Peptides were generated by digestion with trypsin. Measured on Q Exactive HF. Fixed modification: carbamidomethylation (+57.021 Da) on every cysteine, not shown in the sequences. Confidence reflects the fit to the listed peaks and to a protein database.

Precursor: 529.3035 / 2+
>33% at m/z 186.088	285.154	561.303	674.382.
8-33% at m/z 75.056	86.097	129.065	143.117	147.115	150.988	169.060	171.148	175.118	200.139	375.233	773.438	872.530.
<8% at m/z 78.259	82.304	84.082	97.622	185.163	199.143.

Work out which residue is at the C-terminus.
R = arginine.

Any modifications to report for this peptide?
No, none to report.

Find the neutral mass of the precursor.
A neutral mass of 1056.592 Da follows from (m/z − 1.00728) × 2.

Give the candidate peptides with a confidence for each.
- GQVVIGETVR [0.99]

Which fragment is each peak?
175.12 [y1 +R], 375.23 [y3 +TV], 561.30 [y5 +GE], 674.38 [y6 +I], 773.44 [y7 +V], 872.53 [y8 +V], 186.09 [b2 +GQ], 285.15 [b3 +V], 169.06 [b2-NH3], 171.15 [int. VV-CO], 199.14 [int. VV], 86.10 [Imm-L/I]

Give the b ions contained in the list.
b2 and b3.

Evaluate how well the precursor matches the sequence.
m/z calculated: 529.3037. Resulting error: -0.3 ppm.

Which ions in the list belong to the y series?
y1, y3, y5, y6, y7 and y8.